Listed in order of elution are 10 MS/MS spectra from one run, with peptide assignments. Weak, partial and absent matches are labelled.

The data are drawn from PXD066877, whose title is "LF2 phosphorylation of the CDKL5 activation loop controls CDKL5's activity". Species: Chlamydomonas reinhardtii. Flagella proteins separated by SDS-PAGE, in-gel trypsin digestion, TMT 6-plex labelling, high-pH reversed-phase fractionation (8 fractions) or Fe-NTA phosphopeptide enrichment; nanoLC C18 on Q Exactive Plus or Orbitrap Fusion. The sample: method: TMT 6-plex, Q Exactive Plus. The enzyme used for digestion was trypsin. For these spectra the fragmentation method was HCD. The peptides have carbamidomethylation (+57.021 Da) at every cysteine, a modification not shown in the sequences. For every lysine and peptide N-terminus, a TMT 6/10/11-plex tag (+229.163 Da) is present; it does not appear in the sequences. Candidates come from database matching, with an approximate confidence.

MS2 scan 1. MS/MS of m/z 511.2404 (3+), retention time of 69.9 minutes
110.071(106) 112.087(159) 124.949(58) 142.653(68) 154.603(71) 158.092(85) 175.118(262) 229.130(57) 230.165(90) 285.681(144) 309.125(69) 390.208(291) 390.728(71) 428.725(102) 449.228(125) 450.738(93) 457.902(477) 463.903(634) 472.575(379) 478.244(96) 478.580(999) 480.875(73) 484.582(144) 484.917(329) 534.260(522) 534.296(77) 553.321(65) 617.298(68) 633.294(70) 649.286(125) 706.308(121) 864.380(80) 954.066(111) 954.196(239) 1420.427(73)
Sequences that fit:
1) RTT[Phospho]GTGDGSGTGR	weak
2) RT[Phospho]TGTGDGSGTGR	very weak
Marked peaks, assuming the first: 112.087 immonium R-NH3, 158.092 y1-NH3, 175.118 y1, 285.681 b3-H3PO4++, 390.208 y4, 450.738 b7-H3PO4++, 478.580 precursor-H3PO4+++, 534.260 y6, 649.286 y7, 706.308 y8, 864.380 y10

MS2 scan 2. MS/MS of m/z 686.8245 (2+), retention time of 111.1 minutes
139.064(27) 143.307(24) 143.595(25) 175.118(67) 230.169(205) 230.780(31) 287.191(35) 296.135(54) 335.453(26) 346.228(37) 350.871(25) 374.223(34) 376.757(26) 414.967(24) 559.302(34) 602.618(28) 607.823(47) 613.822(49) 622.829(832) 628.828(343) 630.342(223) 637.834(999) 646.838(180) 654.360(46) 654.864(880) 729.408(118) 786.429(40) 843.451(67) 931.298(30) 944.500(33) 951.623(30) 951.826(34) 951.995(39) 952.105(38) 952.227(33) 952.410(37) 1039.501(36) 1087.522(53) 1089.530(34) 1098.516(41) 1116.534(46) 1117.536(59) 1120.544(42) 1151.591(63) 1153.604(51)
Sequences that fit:
1) GSGAGAVGGTSS[Phospho]R	weak
2) GSGAGAVGGTS[Phospho]SR	weak
Marked peaks, assuming the first: 175.118 y1, 230.169 whole tag, 287.191 b1, 346.228 a2, 374.223 b2, 559.302 b5, 630.342 b6, 637.834 precursor-H3PO4++, 729.408 b7, 786.429 b8, 843.451 b9, 944.500 b10

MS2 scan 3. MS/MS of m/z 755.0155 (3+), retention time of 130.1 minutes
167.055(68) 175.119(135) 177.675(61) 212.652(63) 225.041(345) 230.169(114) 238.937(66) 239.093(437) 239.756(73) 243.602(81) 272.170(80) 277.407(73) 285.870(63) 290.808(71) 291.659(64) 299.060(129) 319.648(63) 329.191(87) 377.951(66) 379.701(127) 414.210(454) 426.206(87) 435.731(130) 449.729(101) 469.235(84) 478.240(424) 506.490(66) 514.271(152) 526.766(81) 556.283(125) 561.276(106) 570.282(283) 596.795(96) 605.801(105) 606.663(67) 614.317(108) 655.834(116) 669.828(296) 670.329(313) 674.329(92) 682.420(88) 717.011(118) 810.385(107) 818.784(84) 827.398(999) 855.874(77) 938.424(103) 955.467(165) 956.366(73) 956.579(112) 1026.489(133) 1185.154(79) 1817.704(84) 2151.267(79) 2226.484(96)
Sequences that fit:
1) RGGEESAGPS[Phospho]AQPSEANGPR	moderate
2) RGGEES[Phospho]AGPSAQPSEANGPR	very weak
Marked peaks, assuming the first: 175.119 y1, 230.169 whole tag, 272.170 y2, 329.191 y3, 379.701 b5++, 414.210 y8++, 426.206 y4-NH3, 449.729 b7-H2O++, 469.235 y9-H2O++, 478.240 y9++, 514.271 y5, 526.766 b9-H2O++, 570.282 b10-H3PO4++, 596.795 y12-H3PO4++, 605.801 b11-H3PO4++, 669.828 b12-H3PO4++, 670.329 b12-H3PO4++ 13C, 810.385 y8-NH3, 827.398 y8, 938.424 y9-NH3, 955.467 y9, 1026.489 y10

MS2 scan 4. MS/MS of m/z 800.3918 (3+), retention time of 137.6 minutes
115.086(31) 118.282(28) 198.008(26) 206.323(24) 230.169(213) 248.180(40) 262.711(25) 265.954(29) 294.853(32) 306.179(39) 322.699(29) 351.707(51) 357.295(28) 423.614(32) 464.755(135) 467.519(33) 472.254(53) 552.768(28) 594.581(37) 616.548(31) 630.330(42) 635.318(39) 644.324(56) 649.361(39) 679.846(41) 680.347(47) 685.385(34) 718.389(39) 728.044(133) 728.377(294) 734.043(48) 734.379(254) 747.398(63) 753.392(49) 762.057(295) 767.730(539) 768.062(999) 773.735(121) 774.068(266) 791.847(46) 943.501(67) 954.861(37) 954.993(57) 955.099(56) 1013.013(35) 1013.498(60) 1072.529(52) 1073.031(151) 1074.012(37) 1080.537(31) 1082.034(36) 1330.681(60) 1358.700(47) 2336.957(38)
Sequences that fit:
1) QTSRPEAGSGSAPQS[Phospho]KGDT	moderate
2) QTSRPEAGSGSAPQSKGDT[Phospho]	very weak
Marked peaks, assuming the first: 230.169 whole tag, 351.707 b4++, 464.755 b6++, 472.254 y7-H3PO4++, 635.318 b11-H2O++, 644.324 b11++, 649.361 y4, 679.846 b12++, 680.347 b12++ 13C, 685.385 b4-NH3, 718.389 y5-H3PO4, 728.377 b13++, 767.730 precursor-H3PO4+++, 768.062 precursor-H3PO4+++ 13C, 791.847 y14-H2O++, 943.501 y7-H3PO4, 1330.681 a12, 1358.700 b12

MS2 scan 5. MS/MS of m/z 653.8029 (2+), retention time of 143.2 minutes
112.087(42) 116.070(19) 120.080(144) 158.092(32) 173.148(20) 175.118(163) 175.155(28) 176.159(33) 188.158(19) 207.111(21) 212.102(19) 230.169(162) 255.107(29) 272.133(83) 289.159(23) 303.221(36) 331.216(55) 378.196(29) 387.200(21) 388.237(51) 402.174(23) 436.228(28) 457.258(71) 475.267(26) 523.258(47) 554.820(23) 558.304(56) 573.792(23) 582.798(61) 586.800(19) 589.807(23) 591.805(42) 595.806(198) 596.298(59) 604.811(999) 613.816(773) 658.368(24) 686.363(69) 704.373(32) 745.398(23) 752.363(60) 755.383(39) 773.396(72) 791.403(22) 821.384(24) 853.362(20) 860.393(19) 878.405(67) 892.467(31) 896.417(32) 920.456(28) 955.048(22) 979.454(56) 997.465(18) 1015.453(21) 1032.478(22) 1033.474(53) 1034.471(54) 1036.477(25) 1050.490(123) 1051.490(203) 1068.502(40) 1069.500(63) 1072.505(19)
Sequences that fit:
1) TGS[Phospho]TQSFNR	strong
2) TGST[Phospho]QSFNR	very weak
Molecular formula: C48[13C]4H85N15[15N]O21P; Calculated mass: 1305.5917 Da; Error: -0.4 ppm; Backbone bonds with an ion: 7 of 8
Marked peaks, assuming the first: 112.087 immonium R-NH3, 120.080 immonium F, 158.092 y1-NH3, 175.118 y1, 230.169 whole tag, 272.133 y2-NH3, 289.159 y2, 303.221 a1, 331.216 b1, 388.237 b2, 436.228 y3, 457.258 b3-H3PO4, 523.258 y4, 558.304 b4-H3PO4, 604.811 precursor-H3PO4++, 686.363 b5-H3PO4, 752.363 y6, 773.396 b6-H3PO4, 821.384 y7-H3PO4, 853.362 b6-H2O, 878.405 y8-H3PO4, 920.456 b7-H3PO4

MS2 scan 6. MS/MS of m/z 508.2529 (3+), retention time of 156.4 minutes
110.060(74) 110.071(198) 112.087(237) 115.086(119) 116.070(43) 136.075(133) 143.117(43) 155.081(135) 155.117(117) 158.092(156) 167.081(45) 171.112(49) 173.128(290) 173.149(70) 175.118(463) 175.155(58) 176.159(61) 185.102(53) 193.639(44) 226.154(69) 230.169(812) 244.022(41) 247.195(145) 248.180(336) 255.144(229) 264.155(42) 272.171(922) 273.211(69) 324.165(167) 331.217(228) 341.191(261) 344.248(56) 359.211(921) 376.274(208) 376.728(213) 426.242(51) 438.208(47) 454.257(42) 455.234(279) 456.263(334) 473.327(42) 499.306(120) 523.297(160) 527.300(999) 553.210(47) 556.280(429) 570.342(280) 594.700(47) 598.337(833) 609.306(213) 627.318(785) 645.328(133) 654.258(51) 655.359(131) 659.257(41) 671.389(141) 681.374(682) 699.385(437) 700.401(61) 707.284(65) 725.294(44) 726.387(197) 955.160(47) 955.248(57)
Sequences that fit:
1) EPAATVATNS[Phospho]PR	very strong
Molecular formula: C58[13C]4H105N17[15N]O24P; Calculated mass: 1521.7391 Da; Error: -1.5 ppm; Backbone bonds with an ion: 10 of 11
Marked peaks: 112.087 immonium R-NH3, 143.117 internal VA-CO, 158.092 y1-NH3, 171.112 internal VA, 175.118 y1, 230.169 whole tag, 255.144 y2-NH3, 272.171 y2, 331.217 a1, 341.191 y3-H3PO4, 359.211 b1, 455.234 y4-H3PO4, 456.263 b2, 499.306 a3, 527.300 b3, 553.210 y4, 556.280 y5-H3PO4, 570.342 a4, 598.337 b4, 627.318 y6-H3PO4, 654.258 y5, 671.389 a5, 681.374 b5-H2O, 699.385 b5, 707.284 y6-H2O, 725.294 y6, 726.387 y7-H3PO4

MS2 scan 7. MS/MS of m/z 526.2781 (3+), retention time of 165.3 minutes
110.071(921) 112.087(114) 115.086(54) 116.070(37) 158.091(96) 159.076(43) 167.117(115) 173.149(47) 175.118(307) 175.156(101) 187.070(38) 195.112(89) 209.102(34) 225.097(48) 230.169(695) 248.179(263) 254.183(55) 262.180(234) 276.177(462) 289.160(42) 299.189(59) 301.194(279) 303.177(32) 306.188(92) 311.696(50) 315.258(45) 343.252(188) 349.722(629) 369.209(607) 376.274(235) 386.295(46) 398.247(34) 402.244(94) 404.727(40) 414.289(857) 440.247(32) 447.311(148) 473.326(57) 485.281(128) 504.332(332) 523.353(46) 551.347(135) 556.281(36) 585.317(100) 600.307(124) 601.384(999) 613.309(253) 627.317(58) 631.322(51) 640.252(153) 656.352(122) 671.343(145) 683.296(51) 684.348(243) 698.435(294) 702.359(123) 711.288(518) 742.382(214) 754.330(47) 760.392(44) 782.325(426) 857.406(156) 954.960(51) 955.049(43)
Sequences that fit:
1) S[Phospho]EGGAAPPPGAK	very strong
Molecular formula: C60[13C]8H112N15[15N]2O23P; Calculated mass: 1575.8064 Da; Error: +3.9 ppm; Backbone bonds with an ion: 8 of 11
Marked peaks: 230.169 whole tag, 301.194 y4++, 349.722 y5++, 376.274 y1, 398.247 y6++, 447.311 y2, 504.332 y3, 601.384 y4, 613.309 b5-H3PO4, 640.252 b4, 683.296 a5, 684.348 b6-H3PO4, 698.435 y5, 711.288 b5, 754.330 a6, 782.325 b6

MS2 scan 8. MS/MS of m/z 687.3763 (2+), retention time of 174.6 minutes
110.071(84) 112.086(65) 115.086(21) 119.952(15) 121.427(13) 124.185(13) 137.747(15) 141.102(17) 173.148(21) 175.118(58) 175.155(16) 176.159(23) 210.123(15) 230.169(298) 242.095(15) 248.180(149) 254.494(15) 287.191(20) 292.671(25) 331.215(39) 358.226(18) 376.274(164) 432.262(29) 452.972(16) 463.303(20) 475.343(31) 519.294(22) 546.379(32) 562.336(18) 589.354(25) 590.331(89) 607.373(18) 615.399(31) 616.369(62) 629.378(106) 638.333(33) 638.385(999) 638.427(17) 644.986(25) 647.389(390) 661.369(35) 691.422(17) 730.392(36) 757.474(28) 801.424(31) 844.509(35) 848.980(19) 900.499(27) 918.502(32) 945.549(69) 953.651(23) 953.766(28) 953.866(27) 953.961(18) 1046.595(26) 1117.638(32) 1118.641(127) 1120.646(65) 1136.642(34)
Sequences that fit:
1) TTSAAS[Phospho]AVK	very strong
Molecular formula: C50[13C]8H103N12[15N]2O21P; Calculated mass: 1372.7369 Da; Error: +0.8 ppm; Backbone bonds with an ion: 8 of 8
Marked peaks: 230.169 whole tag, 331.215 b1, 376.274 y1, 432.262 b2, 475.343 y2, 519.294 b3, 546.379 y3, 562.336 a4, 590.331 b4, 615.399 y4-H3PO4, 638.385 precursor-H3PO4++, 661.369 b5, 730.392 b6-H3PO4, 757.474 y6-H3PO4, 801.424 b7-H3PO4, 844.509 y7-H3PO4, 900.499 b8-H3PO4, 945.549 y8-H3PO4

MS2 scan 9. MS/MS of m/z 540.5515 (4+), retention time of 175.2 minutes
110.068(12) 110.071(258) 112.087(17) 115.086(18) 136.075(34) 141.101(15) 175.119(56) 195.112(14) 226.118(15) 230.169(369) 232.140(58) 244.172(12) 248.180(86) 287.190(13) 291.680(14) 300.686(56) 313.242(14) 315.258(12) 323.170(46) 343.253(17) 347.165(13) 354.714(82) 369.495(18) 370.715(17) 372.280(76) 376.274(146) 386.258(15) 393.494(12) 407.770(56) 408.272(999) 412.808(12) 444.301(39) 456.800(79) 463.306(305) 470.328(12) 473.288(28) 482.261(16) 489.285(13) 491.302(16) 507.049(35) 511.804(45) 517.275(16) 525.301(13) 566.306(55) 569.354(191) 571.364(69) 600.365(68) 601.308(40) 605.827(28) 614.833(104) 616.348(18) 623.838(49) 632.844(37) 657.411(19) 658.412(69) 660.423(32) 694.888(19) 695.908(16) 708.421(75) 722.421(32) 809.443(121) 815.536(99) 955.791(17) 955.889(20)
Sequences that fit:
1) IKDPPAGPSS[Phospho]AHSK	strong
2) IKDPPAGPS[Phospho]SAHSK	very weak
Molecular formula: C84[13C]12H159N21[15N]3O29P; Calculated mass: 2158.1756 Da; Error: +0.6 ppm; Backbone bonds with an ion: 7 of 13
Marked peaks, assuming the first: 110.071 immonium H, 195.112 internal PP, 226.118 internal PAG, 230.169 whole tag, 291.680 y3-H2O++, 300.686 y3++, 315.258 a1, 323.170 internal PPAG, 343.253 b1, 370.715 y5-H3PO4++, 376.274 y1, 408.272 b3++, 456.800 b4++, 463.306 y2, 473.288 internal KD, 569.354 b7++, 600.365 y3, 623.838 y11-H3PO4++, 695.908 b10-H3PO4++, 815.536 b3

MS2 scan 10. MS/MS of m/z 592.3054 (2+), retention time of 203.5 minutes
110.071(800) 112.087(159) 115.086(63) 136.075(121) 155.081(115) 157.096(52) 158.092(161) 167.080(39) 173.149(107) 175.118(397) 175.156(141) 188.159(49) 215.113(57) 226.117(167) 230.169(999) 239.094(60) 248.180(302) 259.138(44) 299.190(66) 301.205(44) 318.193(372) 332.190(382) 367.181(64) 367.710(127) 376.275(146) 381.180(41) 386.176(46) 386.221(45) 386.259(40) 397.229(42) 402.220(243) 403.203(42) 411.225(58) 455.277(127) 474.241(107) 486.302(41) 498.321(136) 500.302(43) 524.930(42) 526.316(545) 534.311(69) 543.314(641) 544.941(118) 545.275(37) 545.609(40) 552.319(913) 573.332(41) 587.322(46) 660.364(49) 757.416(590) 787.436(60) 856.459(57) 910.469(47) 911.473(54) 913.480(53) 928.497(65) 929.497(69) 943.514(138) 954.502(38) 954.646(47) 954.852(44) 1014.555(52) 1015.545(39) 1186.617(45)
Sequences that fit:
1) S[Phospho]SLLAGGGGR	very strong
Molecular formula: C43[13C]4H84N14[15N]O18P; Calculated mass: 1182.5961 Da; Error: +0.1 ppm; Backbone bonds with an ion: 5 of 9
Marked peaks: 112.087 immonium R-NH3, 158.092 y1-NH3, 175.118 y1, 215.113 y2-NH3, 230.169 whole tag, 386.176 y5-NH3, 386.221 b2-H3PO4, 403.203 y5, 474.241 y6, 543.314 precursor-H3PO4++, 587.322 y7, 787.436 y9